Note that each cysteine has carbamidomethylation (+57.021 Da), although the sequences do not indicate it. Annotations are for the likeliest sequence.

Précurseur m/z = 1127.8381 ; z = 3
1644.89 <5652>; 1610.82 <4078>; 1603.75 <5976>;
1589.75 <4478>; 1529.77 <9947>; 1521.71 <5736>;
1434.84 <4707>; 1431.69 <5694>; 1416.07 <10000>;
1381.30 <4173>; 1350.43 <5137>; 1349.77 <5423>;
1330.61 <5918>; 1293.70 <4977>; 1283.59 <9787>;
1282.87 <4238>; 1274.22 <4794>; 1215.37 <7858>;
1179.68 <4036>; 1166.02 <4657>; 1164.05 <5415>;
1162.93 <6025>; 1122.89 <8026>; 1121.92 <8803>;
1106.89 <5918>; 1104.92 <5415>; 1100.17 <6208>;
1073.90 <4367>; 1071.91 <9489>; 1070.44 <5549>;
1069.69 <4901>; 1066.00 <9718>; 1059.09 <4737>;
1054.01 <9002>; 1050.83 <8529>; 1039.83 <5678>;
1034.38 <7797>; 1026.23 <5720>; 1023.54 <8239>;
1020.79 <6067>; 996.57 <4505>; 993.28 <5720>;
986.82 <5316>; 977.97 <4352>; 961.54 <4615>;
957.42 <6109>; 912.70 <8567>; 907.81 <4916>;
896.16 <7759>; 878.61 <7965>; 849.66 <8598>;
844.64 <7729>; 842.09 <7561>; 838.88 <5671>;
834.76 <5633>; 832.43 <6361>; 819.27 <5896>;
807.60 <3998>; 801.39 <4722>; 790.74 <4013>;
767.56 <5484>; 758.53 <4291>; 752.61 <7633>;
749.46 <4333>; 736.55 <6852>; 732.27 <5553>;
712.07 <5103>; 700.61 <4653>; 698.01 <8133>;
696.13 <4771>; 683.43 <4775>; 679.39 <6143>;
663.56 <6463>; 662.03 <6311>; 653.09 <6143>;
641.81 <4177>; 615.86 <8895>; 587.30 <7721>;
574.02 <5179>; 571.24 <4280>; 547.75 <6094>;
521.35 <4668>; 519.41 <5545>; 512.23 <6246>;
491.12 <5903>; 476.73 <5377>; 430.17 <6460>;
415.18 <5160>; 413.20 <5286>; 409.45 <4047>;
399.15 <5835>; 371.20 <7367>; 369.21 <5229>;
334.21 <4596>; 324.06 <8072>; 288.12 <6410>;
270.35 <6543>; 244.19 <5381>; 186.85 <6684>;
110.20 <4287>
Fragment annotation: 110.20 = imm(H); 324.06 = b3+; 519.41 = y4+; 996.57 = b19++; 1023.54 = b10+; 1166.02 = b22++; 1179.68 = y21++; 1215.37 = y22++; 1274.22 = b24++; 1431.69 = b27++; 1603.75 = b30++; 1610.82 = b16+
Sequence: DAHPMAVMVACVGALSAFYHDSTDISDESQR picked at isotope +1 85%; else another sequence or form 15%
Molecular formula: C142H218N40O50S3
Theoretical neutral mass: 3379.4908 Da
Intensity explained: 11%
Protein match: Citrate synthase (gltA, A0A1S1NWJ6)
Residues: 128-158
Taxon: Methylorubrum extorquens

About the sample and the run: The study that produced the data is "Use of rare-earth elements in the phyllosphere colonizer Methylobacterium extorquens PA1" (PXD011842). organism=Methylorubrum extorquens PA1. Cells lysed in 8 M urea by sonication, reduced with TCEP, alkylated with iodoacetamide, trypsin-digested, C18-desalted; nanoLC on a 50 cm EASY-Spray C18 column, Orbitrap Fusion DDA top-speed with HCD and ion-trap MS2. Proteolysis was carried out with trypsin. The instrument was Orbitrap Fusion, and the fragmentation method was HCD. Low-resolution MS/MS; allow 0.5 m/z on fragment masses.